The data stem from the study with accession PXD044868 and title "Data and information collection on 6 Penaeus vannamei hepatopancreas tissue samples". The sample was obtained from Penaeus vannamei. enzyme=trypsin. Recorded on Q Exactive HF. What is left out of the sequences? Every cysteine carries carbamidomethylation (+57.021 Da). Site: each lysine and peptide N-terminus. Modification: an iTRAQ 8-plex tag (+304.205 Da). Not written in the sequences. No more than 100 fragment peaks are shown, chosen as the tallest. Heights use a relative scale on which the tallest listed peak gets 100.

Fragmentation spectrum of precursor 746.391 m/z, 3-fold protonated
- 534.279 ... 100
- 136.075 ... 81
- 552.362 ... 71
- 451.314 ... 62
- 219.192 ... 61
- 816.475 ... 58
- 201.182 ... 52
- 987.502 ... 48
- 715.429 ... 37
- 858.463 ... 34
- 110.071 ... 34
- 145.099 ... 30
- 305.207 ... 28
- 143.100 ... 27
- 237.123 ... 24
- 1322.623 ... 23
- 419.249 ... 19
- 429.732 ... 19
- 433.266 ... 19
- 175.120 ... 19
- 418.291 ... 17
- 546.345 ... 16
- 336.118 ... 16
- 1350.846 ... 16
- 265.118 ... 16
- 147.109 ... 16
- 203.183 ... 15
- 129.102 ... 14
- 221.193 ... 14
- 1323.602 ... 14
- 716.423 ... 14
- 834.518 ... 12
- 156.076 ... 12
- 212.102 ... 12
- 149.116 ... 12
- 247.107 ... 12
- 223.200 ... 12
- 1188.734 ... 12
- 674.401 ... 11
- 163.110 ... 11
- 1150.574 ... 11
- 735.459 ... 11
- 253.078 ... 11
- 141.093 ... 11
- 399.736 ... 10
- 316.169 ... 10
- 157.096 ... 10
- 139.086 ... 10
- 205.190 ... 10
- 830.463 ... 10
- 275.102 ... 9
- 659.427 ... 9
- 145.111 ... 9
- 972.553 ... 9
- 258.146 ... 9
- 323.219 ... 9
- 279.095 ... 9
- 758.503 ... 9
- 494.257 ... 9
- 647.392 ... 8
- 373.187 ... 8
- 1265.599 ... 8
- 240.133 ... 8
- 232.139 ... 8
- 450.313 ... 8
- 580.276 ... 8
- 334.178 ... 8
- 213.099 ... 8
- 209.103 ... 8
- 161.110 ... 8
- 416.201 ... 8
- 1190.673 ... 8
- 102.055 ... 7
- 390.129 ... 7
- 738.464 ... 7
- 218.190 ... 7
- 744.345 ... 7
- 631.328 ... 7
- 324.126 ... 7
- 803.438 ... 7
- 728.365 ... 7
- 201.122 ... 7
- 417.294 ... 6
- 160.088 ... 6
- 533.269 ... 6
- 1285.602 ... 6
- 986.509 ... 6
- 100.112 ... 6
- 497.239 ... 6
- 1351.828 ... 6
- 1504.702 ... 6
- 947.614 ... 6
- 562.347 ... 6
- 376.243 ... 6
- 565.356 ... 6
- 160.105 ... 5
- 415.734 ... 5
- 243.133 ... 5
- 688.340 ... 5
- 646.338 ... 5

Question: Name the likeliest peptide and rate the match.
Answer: NDPNIEYDGVTYTK [near certain]

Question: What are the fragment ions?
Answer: {"102.055": "Imm-E", "136.075": "Imm-Y", "240.133": "internal GVT-H2O", "258.146": "internal GVT", "336.118": "internal YDG", "399.736": "y4-H2O++", "419.249": "b1", "451.314": "y1", "534.279": "b2", "552.362": "y2", "631.328": "b3", "715.429": "y3", "728.365": "b4-NH3", "816.475": "y4", "830.463": "a5", "858.463": "b5", "972.553": "y6", "987.502": "b6", "1150.574": "b7", "1265.599": "b8", "1322.623": "b9", "1504.702": "b11-H2O"}

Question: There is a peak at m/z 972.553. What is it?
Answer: m/z: 972.553 | Ion: y6 | Description: the last 6 residues (GVTYTK), charge 1+